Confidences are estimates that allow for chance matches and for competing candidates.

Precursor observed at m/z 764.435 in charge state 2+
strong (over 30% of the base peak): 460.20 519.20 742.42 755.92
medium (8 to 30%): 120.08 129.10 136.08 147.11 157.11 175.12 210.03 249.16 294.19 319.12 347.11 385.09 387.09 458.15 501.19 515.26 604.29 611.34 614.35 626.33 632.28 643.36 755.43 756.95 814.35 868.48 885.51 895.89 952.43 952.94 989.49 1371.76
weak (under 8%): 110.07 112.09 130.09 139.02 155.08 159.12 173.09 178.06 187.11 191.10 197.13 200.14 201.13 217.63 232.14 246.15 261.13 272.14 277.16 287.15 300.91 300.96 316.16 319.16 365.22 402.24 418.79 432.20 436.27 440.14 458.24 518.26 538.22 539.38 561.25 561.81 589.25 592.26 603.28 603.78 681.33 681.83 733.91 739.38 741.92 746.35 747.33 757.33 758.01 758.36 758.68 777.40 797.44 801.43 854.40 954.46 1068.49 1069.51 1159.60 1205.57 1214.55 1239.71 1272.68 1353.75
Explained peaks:
175.12,y1 +R
643.36,y6
801.43,y8 +GT
989.49,y10 +GM
1159.60,y12 +GI
1272.68,y13 +I
1371.76,y14 +V
539.38,b5
885.51,b9
1239.71,b13
1353.75,b14 +N
157.11,y1-H2O
272.14,y2-NH3
626.33,y6-NH3
868.48,b9-NH3
561.81,b12-H2O 2+
611.34,b13-H2O 2+
755.43,precursor-H2O 2+
755.92,precursor-NH3 2+
112.09,imm. R-NH3
What it could be:
1. RVIGIGMGTPGTVNR (99%)
Modified residues: none
Monoisotopic mass: 1526.8351 Da
Cleavages seen: 8 of 14
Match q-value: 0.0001
Measured neutral mass: 1526.855 Da
Stretches of unproven order: G4-I5, G6-M7, G8-T9, P10-V13

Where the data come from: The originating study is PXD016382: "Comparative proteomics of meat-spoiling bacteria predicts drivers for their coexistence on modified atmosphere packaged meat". Conditions of this sample: material: bacterial cells; medium: meat simulation medium; time: exponential growth phase. Enzymatic digestion was performed using trypsin. Mass spectrometer Q Exactive HF-X, fragmentation HCD.